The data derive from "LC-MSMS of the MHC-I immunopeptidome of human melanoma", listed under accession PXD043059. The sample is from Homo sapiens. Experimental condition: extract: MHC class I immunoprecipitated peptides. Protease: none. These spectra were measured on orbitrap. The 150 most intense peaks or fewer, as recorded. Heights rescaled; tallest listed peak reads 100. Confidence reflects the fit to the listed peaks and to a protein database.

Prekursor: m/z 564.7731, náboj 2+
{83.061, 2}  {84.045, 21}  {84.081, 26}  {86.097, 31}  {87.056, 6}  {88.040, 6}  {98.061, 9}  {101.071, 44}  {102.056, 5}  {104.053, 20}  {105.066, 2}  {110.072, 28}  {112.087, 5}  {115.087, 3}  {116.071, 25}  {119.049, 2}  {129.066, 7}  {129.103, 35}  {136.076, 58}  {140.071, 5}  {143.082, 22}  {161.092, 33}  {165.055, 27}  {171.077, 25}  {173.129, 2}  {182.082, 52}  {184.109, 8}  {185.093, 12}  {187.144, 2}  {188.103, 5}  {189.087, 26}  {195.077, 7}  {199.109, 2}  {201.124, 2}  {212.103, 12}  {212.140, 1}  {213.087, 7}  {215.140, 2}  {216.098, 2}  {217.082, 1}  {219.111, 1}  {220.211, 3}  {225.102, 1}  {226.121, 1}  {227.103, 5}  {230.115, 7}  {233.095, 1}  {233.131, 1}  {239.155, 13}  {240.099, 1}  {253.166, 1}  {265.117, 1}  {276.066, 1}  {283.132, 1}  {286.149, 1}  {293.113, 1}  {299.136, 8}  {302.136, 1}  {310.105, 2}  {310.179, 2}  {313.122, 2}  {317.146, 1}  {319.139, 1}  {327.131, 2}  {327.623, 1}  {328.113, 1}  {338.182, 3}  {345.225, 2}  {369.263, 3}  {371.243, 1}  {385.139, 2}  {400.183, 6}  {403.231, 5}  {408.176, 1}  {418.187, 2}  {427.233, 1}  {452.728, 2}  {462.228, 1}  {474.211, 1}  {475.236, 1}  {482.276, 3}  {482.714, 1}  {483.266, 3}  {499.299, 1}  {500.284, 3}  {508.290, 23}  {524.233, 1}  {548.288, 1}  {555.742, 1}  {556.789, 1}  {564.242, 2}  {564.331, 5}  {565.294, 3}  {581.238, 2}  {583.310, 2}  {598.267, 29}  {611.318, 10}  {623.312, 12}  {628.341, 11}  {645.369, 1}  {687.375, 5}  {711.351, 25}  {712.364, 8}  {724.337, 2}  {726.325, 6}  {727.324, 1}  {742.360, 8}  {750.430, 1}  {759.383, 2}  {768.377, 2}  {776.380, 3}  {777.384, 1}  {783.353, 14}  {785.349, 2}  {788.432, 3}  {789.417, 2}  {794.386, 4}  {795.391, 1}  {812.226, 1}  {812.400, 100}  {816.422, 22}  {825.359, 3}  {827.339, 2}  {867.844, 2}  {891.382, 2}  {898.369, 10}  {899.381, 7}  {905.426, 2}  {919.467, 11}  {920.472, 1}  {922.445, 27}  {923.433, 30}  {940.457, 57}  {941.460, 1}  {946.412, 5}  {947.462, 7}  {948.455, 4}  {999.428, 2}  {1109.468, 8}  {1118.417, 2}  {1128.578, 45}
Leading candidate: STQTIREMY (confident, 99%)
Modifications: none
Formula: C47H77N13O17S
Calculated monoisotopic mass: 1127.5281 Da
Mass error: +3.1 ppm
Cleavages seen: 7 of 8
Source protein: Dihydroorotate dehydrogenase (quinone), mitochondrial (DHODH, Q02127)
Protein positions: 312-320
Protein's organism: Homo sapiens
Annotation:
812.400	y(6)
136.076	immonium Y
940.457	y(7)
182.082	y(1)
101.071	immonium Q
161.092	a(2)
86.097	immonium L/I
923.433	y(7)-NH3
598.267	y(4)
922.445	y(7)-H2O
189.087	b(2)
171.077	b(2)-H2O
711.351	y(5)
816.422	b(7)
84.045	immonium E-H2O
104.053	immonium M
212.103	internal TQ-H2O
919.467	a(8)
299.136	b(3)-H2O
230.115	internal TQ
947.462	b(8)
400.183	b(4)-H2O
687.375	b(6)
112.087	immonium R-NH3
102.056	immonium E
794.386	y(6)-H2O
788.432	a(7)
500.284	internal TIRE
313.122	y(2)
187.144	internal TI-CO
581.238	y(4)-NH3
215.140	internal TI
317.146	b(3)
499.299	internal QTIR
371.243	internal TIR
941.460	y(7) 13C
795.391	y(6)-H2O 13C
920.472	a(8) 13C